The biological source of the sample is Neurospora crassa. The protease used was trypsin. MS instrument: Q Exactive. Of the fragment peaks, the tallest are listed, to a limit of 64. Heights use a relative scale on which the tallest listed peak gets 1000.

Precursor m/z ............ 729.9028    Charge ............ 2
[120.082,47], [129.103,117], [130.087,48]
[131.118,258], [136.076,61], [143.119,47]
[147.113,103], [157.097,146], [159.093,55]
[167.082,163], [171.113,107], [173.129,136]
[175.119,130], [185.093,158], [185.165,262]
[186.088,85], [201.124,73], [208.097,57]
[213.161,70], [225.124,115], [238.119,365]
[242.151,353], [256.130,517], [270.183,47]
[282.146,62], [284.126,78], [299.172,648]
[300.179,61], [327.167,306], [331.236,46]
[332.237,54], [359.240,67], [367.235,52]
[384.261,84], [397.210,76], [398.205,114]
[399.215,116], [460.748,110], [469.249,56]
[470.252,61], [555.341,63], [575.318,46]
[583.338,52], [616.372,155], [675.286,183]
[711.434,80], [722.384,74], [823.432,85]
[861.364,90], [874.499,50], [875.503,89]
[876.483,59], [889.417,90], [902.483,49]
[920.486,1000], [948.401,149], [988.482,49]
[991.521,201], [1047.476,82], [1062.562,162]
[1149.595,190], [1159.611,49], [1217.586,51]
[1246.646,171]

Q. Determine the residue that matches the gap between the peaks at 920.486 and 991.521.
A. Here the gap is 71.035, a match for alanine (A) with its residue mass of 71.037.

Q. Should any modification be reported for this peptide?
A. No modifications to list.

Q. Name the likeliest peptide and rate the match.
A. IVPSAAPTFSEALR
Posterior probability: 99%

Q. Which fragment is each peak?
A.
immonium F: 120.082
y1: 175.119
a2: 185.165
b2: 213.161
int. PSA-H2O: 238.119
int. PSA: 256.130
int. PSAA: 327.167
y3: 359.240
y8++: 460.748
y5: 575.318
y6: 722.384
y7: 823.432
y8-H2O: 902.483
y8: 920.486
y9: 991.521
y10: 1062.562
y11: 1149.595
y12: 1246.646

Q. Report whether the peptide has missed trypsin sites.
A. Zero missed sites.

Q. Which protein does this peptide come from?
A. Enolase (emp-7, Q7RV85), residues 171 to 184.

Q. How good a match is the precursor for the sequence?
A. With a calculated m/z of 729.9012, the error comes to +2.2 ppm.

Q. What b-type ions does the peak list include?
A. b2.